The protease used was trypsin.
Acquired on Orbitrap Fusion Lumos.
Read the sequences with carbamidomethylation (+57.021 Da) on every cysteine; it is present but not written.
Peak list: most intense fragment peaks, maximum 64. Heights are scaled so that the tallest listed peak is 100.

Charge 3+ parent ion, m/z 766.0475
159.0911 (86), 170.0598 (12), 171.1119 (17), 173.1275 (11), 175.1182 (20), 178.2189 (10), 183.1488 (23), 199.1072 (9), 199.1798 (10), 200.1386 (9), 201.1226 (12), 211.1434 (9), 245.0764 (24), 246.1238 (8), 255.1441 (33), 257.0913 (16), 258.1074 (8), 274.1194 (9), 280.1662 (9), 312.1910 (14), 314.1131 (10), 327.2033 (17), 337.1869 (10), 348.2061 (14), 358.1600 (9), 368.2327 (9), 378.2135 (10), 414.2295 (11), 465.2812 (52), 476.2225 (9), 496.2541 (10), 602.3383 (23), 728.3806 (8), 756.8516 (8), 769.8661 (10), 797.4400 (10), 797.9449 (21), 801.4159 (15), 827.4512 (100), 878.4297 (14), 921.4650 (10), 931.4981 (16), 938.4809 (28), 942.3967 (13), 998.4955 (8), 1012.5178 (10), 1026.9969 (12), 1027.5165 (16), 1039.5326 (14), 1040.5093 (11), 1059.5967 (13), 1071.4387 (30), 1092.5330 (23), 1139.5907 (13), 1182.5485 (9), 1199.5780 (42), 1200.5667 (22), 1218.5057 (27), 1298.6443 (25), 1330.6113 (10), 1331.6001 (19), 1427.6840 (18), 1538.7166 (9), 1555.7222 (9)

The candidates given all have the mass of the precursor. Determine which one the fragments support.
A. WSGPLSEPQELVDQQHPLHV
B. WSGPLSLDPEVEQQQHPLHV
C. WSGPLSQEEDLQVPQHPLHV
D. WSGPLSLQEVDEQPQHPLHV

D, sequence WSGPLSLQEVDEQPQHPLHV. Ion types: b and y; matched: 6 for A, 7 for B, 8 for C and 12 for D.

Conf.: very strong, 99%
Fragment assignments:
- 159.0911: W immonium
- 173.1275: internal-LS-CO
- 183.1488: internal-PL-CO
- 201.1226: internal-LS
- 211.1434: internal-PL
- 245.0764: internal-DE
- 246.1238: a2
- 255.1441: y2
- 258.1074: internal-QE
- 274.1194: b2
- 368.2327: y3
- 414.2295: y7^2
- 465.2812: y4
- 602.3383: y5
- 769.8661: y13-NH3^2
- 827.4512: y7
- 878.4297: y15^2
- 938.4809: y8-NH3
- 998.4955: b9
- 1182.5485: y10-NH3
- 1199.5780: y10
- 1298.6443: y11
- 1427.6840: y12
- 1538.7166: y13-NH3